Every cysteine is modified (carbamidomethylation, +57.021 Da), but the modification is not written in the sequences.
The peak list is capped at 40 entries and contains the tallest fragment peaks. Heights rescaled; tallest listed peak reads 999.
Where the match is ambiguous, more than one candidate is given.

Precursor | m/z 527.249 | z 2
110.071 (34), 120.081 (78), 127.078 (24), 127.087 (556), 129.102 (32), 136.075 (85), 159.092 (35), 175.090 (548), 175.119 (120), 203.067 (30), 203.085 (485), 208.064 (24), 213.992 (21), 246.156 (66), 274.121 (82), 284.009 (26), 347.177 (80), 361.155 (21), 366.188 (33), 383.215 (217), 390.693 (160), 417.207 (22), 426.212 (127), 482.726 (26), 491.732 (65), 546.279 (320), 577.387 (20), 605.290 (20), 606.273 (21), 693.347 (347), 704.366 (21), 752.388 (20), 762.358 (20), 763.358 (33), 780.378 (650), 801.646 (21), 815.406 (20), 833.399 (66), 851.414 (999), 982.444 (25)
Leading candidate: AMASFYHAR [0.99]
Modified residues: none | Molecular formula: C47H68N14O12S | Source protein: LRP2-binding protein (LRP2BP, Q9P2M1) | Taxon: Homo sapiens | Neutral mass: 1052.483 Da
Peaks accounted for: y1 = 175.12, y2 = 246.16, y3 = 383.22, y4 = 546.28, y5 = 693.35, y5++ = 347.18, y6 = 780.38, y6++ = 390.69, y7 = 851.41, y7++ = 426.21, y8++ = 491.73, b2 = 203.09, b3 = 274.12, b4 = 361.16, y3-NH3 = 366.19, y6-NH3 = 763.36, y7-H2O = 833.40, y7-H2O++ = 417.21, y8-H2O++ = 482.73, a2 = 175.09, H immonium = 110.07, F immonium = 120.08, Y immonium = 136.08

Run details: Organism(s): Homo sapiens. Method used for fragmentation: HCD.